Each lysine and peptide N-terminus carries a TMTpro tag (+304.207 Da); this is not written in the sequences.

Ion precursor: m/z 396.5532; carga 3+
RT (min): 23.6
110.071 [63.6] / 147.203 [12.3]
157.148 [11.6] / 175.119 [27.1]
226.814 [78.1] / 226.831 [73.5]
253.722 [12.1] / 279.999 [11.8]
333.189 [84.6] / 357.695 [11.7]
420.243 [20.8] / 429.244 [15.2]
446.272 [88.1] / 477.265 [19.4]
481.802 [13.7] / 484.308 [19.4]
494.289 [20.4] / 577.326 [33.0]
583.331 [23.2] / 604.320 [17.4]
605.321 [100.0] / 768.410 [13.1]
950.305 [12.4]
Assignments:
immonium H: 110.071
y1: 175.119
y3: 333.189
b1: 420.243
y4-NH3: 429.244
y4: 446.272
b2: 477.265
a3: 577.326
y5: 583.331
b3: 605.321
y7: 768.410
Best hit: DGQHIGTR [secure]
Modified residues: only the fixed ones
Molecular formula: C43[13C]7H83N15[15N]2O16
Monoisotopic mass: 1186.6379 Da
Precursor error: -0.1 ppm
Explained intensity: 62%
Bond coverage: 6 of 7
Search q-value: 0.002
Observed mass: 1186.638 Da

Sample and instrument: Protein cleavage by trypsin. The measurements were made on Orbitrap Fusion Lumos.